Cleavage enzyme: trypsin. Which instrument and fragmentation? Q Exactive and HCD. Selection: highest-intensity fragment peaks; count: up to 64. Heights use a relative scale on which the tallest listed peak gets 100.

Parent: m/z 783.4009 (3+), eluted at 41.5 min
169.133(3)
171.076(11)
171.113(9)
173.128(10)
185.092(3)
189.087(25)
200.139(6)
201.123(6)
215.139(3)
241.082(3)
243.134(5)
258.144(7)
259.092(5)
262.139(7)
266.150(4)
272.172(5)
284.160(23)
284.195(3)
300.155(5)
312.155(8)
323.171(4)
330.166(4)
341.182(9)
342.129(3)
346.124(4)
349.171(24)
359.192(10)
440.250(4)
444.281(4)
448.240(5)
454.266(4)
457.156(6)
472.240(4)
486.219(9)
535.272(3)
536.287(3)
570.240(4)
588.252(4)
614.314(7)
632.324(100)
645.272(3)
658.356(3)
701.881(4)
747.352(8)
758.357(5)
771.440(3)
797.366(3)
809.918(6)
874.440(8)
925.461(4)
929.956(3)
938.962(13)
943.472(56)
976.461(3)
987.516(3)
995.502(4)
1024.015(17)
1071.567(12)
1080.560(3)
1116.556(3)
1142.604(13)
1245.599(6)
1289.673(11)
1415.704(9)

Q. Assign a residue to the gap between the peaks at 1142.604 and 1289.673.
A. The gap is 147.069, which matches phenylalanine (F), residue mass 147.068.

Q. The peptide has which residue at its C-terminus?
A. Lysine, symbol K.

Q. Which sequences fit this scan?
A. TSLGLEETDLFAKPVDPSVSDK [almost certain]

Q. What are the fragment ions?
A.
- 262.14: y2
- 349.17: y3
- 448.24: y4
- 535.27: y5
- 632.32: y6
- 747.35: y7
- 943.47: y9
- 472.24: y9++
- 1071.57: y10
- 536.29: y10++
- 1142.60: y11
- 1289.67: y12
- 701.88: y13++
- 809.92: y15++
- 874.44: y16++
- 938.96: y17++
- 995.50: y18++
- 1024.02: y19++
- 1080.56: y20++
- 189.09: b2
- 359.19: b4
- 614.31: y6-H2O
- 925.46: y9-H2O
- 929.96: y17-H2O++
- 171.08: b2-H2O
- 284.16: b3-H2O
- 341.18: b4-H2O
- 454.27: b5-H2O
- 171.11: internal-LG
- 173.13: internal-SL-CO
- 185.09: internal-PS
- 200.14: internal-AK
- 201.12: internal-SL
- 215.14: internal-LE-CO
- 241.08: internal-EE-H2O
- 243.13: internal-LE
- 258.14: internal-SLG
- 259.09: internal-EE
- 284.20: internal-LGL
- 300.16: internal-GLE
- 312.16: internal-PVD
- 330.17: internal-TDL
- 346.12: internal-ETD
- 440.25: internal-KPVD
- 486.22: internal-PSVSD

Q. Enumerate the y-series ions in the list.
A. y2, y3, y4, y5, y6, y7, y9, y10, y11, y12, y13, y15, y16, y17, y18, y19 and y20.